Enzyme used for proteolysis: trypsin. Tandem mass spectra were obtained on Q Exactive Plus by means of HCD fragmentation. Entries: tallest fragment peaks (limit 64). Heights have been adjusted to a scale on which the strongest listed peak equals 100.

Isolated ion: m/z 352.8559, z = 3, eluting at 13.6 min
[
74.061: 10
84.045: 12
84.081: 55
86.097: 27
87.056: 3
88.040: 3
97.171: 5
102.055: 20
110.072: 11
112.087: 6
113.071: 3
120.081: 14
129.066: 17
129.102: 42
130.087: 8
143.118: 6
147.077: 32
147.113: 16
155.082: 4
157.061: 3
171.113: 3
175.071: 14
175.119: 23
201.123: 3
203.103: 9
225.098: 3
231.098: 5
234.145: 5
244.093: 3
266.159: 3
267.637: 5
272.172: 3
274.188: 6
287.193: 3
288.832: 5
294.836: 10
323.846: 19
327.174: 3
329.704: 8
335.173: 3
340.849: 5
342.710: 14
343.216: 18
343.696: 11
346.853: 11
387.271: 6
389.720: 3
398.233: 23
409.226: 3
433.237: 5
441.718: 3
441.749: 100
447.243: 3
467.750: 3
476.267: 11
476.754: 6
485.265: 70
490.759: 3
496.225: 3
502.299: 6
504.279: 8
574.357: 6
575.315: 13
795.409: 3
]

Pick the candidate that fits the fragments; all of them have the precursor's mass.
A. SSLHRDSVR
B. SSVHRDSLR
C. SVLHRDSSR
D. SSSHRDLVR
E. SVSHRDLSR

Candidate D, SSSHRDLVR.

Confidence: 0.99
Fragment annotation:
mz,ion
441.749,y7^2+
485.265,y8^2+
147.077,a2
86.097,L/I immonium
398.233,y6^2+
175.119,y1
323.846,y8^3+
175.071,b2
110.072,H immonium
346.853,parent-H2O^3+
294.836,y7^3+
329.704,y5^2+
476.754,y8-NH3^2+
387.271,y3
112.087,R-NH3 immonium
502.299,y4
274.188,y2
433.237,y7-NH3^2+
244.093,b3-H2O
88.040,D immonium
157.061,b2-H2O
225.098,SH internal
389.720,y6-NH3^2+
496.225,SHRD internal